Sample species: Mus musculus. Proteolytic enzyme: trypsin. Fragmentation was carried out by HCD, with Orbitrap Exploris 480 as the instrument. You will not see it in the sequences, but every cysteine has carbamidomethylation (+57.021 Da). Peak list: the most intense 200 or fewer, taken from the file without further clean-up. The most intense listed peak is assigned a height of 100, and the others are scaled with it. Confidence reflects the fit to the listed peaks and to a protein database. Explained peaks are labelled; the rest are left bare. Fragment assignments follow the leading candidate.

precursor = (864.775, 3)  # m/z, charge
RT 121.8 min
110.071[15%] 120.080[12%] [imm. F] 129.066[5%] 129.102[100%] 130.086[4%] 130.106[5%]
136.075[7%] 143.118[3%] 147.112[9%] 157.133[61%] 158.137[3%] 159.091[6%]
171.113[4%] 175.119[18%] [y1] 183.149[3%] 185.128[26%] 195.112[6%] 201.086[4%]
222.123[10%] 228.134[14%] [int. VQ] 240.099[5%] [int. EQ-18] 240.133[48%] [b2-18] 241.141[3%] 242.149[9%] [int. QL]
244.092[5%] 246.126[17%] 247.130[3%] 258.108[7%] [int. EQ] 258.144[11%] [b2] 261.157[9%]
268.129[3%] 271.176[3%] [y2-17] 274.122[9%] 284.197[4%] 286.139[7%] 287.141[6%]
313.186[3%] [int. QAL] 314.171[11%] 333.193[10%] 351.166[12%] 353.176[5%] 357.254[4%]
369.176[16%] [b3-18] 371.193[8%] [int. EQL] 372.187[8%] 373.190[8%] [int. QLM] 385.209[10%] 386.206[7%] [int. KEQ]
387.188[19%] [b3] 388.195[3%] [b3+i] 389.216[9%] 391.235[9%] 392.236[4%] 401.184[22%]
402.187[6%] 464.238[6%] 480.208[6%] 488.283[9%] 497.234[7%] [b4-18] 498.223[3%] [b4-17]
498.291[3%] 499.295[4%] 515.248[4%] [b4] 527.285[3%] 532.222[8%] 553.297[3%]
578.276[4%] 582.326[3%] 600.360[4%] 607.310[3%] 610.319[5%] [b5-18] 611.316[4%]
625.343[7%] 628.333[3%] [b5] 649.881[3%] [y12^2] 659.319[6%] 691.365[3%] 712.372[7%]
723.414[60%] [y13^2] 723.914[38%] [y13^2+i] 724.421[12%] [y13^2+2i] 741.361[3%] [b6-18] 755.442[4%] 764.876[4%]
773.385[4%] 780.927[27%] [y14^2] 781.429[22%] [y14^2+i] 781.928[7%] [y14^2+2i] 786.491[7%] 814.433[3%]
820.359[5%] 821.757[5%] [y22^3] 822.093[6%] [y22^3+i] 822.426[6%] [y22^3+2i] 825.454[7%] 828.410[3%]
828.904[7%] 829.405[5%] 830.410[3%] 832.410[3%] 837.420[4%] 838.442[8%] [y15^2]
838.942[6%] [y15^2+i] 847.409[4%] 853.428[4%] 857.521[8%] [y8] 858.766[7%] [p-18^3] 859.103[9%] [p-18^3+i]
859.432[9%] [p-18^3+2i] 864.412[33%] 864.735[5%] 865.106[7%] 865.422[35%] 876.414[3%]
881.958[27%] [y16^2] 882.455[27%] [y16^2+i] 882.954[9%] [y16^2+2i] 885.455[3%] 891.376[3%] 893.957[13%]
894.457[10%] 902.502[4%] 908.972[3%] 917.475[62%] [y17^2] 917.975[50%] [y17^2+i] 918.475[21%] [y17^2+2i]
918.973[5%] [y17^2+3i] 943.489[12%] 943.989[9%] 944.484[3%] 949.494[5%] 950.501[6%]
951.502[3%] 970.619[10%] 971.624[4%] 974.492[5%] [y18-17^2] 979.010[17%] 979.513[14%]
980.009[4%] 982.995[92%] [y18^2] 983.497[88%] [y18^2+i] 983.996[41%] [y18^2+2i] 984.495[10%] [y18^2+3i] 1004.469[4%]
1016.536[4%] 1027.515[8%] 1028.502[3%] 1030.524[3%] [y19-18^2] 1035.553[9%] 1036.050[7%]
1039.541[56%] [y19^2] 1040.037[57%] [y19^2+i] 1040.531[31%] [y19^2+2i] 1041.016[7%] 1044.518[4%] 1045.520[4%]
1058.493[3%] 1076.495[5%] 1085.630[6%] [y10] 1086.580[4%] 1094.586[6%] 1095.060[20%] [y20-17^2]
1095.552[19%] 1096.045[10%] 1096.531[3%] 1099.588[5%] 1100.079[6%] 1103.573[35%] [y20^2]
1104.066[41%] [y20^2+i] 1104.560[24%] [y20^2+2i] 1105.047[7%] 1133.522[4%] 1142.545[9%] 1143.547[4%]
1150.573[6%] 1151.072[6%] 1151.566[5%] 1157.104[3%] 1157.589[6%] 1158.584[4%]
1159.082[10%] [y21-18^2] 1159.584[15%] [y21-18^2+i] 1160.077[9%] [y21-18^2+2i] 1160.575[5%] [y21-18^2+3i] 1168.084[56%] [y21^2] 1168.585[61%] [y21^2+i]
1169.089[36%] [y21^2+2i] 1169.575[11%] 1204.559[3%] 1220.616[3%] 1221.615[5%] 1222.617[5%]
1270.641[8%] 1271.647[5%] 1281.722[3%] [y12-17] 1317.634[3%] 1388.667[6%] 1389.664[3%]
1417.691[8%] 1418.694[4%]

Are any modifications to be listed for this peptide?
No modifications to list.

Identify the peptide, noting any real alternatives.
EKEQLMASDDFGRDLASVQALLR, high, 99%
Looks chimeric with: AIEALKEFNEDGALAVLQQFKDSDLSHVQNK/4 at m/z 865.19, with y1 147.112, b2 185.128, y2 261.157, b3 314.171, b4 385.209, y3 389.216, y4 488.283, b5 498.291, y5 625.343, y6 712.372, y7 825.454, b8 902.502, b9 1016.536, y9 1027.515, y10 1142.545, y11 1270.641, b12 1317.634, b13 1388.667